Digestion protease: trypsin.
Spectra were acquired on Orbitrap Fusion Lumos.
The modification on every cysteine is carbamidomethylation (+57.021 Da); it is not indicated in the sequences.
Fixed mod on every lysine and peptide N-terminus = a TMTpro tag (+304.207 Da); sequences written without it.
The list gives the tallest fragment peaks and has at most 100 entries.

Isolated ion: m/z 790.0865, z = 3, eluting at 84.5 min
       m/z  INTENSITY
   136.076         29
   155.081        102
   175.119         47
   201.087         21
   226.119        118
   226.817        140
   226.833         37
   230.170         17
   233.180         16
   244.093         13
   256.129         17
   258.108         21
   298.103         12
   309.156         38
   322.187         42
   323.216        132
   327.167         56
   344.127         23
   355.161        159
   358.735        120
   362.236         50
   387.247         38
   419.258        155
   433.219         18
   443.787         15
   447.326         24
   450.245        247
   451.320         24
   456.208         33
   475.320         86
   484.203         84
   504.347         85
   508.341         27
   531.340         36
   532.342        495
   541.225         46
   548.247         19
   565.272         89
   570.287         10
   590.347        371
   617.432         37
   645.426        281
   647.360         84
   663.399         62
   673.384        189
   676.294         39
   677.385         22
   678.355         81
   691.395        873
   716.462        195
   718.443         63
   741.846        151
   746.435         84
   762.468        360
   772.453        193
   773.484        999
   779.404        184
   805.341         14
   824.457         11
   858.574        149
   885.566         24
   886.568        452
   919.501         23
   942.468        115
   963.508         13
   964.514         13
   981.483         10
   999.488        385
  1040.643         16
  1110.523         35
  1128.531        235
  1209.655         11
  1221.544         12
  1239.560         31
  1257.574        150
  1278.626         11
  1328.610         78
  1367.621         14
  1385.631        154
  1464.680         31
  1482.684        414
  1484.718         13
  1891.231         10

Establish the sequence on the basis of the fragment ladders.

A precursor at m/z 790.0865 with charge 3+ means a neutral mass of 2367.238 Da.

y series, C-terminal residue first, counted from water plus a proton (19.018):
y1 175.119: +156.101 = R
y2 322.187: +147.068 = F
y3 450.245: +128.058 = Q
y4 565.272: +115.027 = D
y5 678.355: +113.083 = L/I
y6 779.404: +101.049 = T
y7 942.468: +163.064 = Y
y8 999.488: +57.020 = G
y9 1128.531: +129.043 = E
y10 1257.574: +129.043 = E
y11 1328.610: +71.036 = A
y12 1385.631: +57.021 = G
y13 1482.684: +97.053 = P
Final y -> MH+: 885.56 = a gap (residues unknown)

b-ion series, N-terminus onward, starting at 1.007 (a proton):
b1 419.258: +418.251 = N with the terminal +304.21
b2 532.342: +113.084 = L/I
b3 645.426: +113.084 = L/I
b4 716.462: +71.036 = A
b5 773.484: +57.022 = G
b6 886.568: +113.084 = L/I
b8 1040.643: +154.075 = possibly G + P (order not shown)

We match the spectrum to NIIAGLPGAEEGYTLDQFR, calculated mass 2367.240 Da. Caveat: nothing in these steps tells L from I.

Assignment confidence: secure, 99%
Peak assignments: 136.076 (immonium Y), 155.081 (internal PG), 175.119 (y1), 201.087 (internal AE), 226.119 (internal PGA), 244.093 (internal DQ), 258.108 (internal GAE), 322.187 (y2), 355.161 (internal PGAE), 419.258 (b1), 433.219 (y3-NH3), 450.245 (y3), 484.203 (internal PGAEE), 504.347 (a2), 532.342 (b2), 541.225 (internal PGAEEG), 548.247 (y4-NH3), 565.272 (y4), 617.432 (a3), 645.426 (b3), 678.355 (y5), 716.462 (b4), 741.846 (y13++), 773.484 (b5), 779.404 (y6), 858.574 (a6), 886.568 (b6), 942.468 (y7), 981.483 (y8-H2O), 999.488 (y8), 1040.643 (b8), 1110.523 (y9-H2O), 1128.531 (y9), 1239.560 (y10-H2O), 1257.574 (y10), 1328.610 (y11), 1367.621 (y12-H2O), 1385.631 (y12), 1464.680 (y13-H2O), 1482.684 (y13)